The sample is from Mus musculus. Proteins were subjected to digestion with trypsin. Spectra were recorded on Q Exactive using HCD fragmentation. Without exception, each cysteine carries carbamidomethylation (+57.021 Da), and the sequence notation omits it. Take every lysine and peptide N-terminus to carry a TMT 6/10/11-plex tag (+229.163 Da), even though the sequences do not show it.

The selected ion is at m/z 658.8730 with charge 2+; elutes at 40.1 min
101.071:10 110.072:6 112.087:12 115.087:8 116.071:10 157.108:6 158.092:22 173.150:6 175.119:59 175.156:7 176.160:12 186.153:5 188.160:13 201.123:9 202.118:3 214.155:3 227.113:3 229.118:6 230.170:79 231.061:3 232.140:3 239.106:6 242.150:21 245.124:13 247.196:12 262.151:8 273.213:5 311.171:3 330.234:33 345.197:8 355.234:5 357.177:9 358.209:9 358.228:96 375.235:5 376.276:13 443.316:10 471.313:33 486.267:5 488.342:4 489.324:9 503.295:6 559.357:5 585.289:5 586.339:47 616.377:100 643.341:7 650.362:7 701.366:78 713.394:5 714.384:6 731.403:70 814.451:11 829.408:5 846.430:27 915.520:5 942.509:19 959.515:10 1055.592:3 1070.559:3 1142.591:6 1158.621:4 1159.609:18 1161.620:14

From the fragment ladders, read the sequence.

The neutral mass calculated from the precursor m/z 658.8730 and charge 2+ is 1315.731 Da.

y ions in order from the C-terminus, measured from water plus a proton (19.018):
y1 175.119: +156.101 = R
y2 262.151: +87.032 = S
y3 375.235: +113.084 = L/I
y4 503.295: +128.060 = Q
y5 616.377: +113.082 = L/I
y6 731.403: +115.026 = D
y7 846.430: +115.027 = perhaps D
y8 959.515: +113.085 = L/I
What is left from the last y ion to MH+: 357.22 = Q with the terminal +229.16

From a start of one proton (1.007), the b ions read from the N-terminal end:
b1 358.228: +357.221 = Q with the terminal +229.16
b2 471.313: +113.085 = L/I
b3 586.339: +115.026 = perhaps D
b4 701.366: +115.027 = D
b5 814.451: +113.085 = L/I
b6 942.509: +128.058 = Q
b7 1055.592: +113.083 = L/I
Taking water and the last b ion from MH+ leaves 243.14 = a gap that could be R + S

Putting the steps together: QL[gap 115.026]DLQLSR. This is not a full sequence. L stands for leucine or isoleucine, which have the same mass.

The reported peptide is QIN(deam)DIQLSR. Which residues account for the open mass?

Gap 115.026 -> N(deam) (115.027)
Its calculated mass is 1315.730 Da, and the precursor gives 1315.731.

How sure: 99%
Peak annotations:
101.071 Q immonium
112.087 R-NH3 immonium
157.108 y1-H2O
158.092 y1-NH3
175.119 y1
201.123 int. LS
214.155 int. IQ-CO
229.118 int. IN(deam)
230.170 cleaved tag
231.061 int. N(deam)D
242.150 int. IQ
245.124 y2-NH3
262.151 y2
330.234 a1
355.234 int. IQL
357.177 int. DIQ
358.209 y3-NH3
358.228 b1
375.235 y3
443.316 a2
471.313 b2
486.267 y4-NH3
503.295 y4
586.339 b3
616.377 y5
650.362 precursor-NH3^2+
701.366 b4
713.394 y6-H2O
714.384 y6-NH3
731.403 y6
814.451 b5
829.408 y7-NH3
846.430 y7
942.509 b6
959.515 y8
1055.592 b7